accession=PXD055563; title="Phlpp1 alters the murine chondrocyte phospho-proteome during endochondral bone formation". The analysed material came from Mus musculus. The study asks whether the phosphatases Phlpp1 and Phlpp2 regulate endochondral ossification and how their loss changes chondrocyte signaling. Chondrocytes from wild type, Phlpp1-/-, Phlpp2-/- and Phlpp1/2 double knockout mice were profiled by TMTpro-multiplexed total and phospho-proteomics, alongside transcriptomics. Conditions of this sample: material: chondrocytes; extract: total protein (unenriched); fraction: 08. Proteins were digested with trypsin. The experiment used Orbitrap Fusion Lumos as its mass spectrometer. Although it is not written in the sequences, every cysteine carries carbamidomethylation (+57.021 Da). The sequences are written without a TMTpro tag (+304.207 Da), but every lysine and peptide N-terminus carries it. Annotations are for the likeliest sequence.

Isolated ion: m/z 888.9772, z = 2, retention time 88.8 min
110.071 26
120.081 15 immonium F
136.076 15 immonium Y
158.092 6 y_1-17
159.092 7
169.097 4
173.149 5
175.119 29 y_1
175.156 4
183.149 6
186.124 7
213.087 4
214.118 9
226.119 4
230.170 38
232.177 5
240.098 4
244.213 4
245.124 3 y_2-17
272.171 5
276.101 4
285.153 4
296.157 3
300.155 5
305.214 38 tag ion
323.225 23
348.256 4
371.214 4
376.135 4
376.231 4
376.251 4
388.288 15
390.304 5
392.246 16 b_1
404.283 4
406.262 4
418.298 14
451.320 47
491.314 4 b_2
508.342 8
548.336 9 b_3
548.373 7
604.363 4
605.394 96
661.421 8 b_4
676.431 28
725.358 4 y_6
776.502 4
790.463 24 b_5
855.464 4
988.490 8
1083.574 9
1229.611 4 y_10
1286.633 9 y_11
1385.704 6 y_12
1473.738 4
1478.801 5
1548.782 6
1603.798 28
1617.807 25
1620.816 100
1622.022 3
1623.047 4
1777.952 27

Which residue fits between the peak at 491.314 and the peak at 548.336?
The spacing of 57.022 matches glycine (G), whose residue mass is 57.021.

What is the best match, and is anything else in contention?
1. SVGLEVYTQSFSR, probability 0.99